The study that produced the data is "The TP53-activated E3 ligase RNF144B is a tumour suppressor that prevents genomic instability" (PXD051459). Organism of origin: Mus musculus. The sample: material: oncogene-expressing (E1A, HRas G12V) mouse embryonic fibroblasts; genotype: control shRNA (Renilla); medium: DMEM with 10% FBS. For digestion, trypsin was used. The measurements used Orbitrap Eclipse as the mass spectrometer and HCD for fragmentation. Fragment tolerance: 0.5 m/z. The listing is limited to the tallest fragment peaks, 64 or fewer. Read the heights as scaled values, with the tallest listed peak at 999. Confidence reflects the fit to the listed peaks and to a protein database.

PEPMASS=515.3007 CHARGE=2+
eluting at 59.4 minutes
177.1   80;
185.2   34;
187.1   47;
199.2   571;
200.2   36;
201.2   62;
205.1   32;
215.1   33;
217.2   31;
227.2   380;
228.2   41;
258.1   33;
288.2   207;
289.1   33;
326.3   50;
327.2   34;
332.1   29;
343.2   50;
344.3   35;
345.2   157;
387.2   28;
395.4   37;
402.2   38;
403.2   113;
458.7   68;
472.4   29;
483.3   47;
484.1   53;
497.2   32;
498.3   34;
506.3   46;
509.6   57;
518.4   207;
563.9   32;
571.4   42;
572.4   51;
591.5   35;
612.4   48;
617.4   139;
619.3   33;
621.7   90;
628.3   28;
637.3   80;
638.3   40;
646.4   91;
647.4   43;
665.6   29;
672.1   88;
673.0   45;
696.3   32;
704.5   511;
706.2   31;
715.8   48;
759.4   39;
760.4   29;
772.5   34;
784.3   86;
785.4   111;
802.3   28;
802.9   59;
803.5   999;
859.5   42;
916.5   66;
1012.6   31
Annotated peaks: y2 at 288.2, y3 at 403.2, y4 at 518.4, y5 at 617.4, y6 at 704.5, y7 at 803.5, y8 at 916.5, b2 at 227.2, b3 at 326.3, y7-H2O at 785.4, b4-H2O at 395.4, a2 at 199.2
Hits: {"LIVSVN[Deamidated]DLR": 0.98}
Formula: C45H80N12O15 | Calculated mass: 1028.5866 Da | Precursor mass error: +0.2 ppm | Backbone bonds with an ion: 7 of 8 | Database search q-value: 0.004 | Protein match: DNA replication licensing factor MCM3 (Mcm3, P25206) | Location: 47-55 | Protein's organism: Mus musculus | Order not shown by the fragments: L8-R9